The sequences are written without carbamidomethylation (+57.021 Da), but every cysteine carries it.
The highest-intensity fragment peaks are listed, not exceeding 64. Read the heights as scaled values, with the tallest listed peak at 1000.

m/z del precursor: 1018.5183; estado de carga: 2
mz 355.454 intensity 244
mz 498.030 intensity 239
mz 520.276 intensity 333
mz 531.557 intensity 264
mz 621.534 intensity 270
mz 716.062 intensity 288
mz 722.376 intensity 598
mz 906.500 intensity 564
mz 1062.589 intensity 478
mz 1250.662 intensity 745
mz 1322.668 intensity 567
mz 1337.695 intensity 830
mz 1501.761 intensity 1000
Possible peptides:
1. FSVTTYSSTGVAITTTGTNK [90%]
Monoisotopic mass: 2035.0110 Da
Precursor error: +5.4 ppm
Neutral mass: 2035.022 Da
Peak identities:
520.276,y_5
722.376,y_7
906.500,y_9
1062.589,y_11
1250.662,y_13
1337.695,y_14

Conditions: organism=Arabidopsis thaliana. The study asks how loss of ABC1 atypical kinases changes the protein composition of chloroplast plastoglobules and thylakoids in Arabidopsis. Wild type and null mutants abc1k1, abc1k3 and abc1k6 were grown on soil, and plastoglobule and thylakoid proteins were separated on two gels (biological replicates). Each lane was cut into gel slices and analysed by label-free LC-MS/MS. Sample conditions: strain: Col-0; time: 2.5 weeks growth; medium: soil, 16 hour photoperiod. enzyme=trypsin. Which instrument? Q Exactive.